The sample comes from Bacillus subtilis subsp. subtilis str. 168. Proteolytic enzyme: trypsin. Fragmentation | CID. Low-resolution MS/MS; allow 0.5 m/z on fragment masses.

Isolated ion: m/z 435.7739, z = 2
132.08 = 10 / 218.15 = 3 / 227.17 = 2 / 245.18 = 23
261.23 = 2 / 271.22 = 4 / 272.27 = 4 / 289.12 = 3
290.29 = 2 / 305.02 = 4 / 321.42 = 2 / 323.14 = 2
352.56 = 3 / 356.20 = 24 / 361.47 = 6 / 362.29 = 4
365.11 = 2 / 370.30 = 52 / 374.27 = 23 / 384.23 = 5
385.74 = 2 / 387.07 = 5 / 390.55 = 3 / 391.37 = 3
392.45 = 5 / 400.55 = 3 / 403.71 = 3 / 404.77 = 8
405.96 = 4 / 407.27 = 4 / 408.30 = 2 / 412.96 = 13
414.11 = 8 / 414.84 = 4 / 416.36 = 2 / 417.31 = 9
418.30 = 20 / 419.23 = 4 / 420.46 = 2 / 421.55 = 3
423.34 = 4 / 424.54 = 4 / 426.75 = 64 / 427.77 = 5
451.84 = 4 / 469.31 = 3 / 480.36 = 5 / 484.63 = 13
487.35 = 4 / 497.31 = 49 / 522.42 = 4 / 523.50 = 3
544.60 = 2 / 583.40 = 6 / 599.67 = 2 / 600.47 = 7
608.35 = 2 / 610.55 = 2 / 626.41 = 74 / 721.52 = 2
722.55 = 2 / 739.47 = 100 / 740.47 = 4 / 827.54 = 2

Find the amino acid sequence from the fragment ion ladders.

The precursor at m/z 435.7739 with charge 2+ has a neutral mass of 869.533 Da.

y ions: C-terminus first, starting mass water plus a proton (19.018):
y1 132.08: +113.06 = L/I
y2 245.18: +113.10 = L/I
y3 374.27: +129.09 = E
y4 487.35: +113.08 = L/I
y5 600.47: +113.12 = L/I
MH+ exceeds the last y ion by 270.07, corresponding to a mass that would fit N + R

b fragments, read from the N-terminus, starting with one proton (1.007):
b2 271.22: +270.21 = a mass that would fit N + R
b3 384.23: +113.01 = L/I
b4 497.31: +113.08 = L/I
b5 626.41: +129.10 = E
b6 739.47: +113.06 = L/I
Mass difference, last b ion to MH+ minus H2O: 113.06 = L/I

What the steps support is [270.21]LLELL; they leave the rest open. Read L as L or I.

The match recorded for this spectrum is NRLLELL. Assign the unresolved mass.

NR accounts for the 270.21 gap (calc. 270.144).
The peptide's calculated mass is 869.533 Da.

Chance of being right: 0.99
Peak identities: y1 = 132.08, y2-H2O = 227.17, y2 = 245.18, b2 = 271.22, a3 or y3-H2O = 356.20, b6++ = 370.30, y3 = 374.27, b3 = 384.23, p-H2O++ = 426.75, b4-NH3 = 480.36, y4 = 487.35, b4 = 497.31, y5 = 600.47, b5-H2O = 608.35, b5 = 626.41, b6-H2O = 721.52, b6 = 739.47, b6 M+1 = 740.47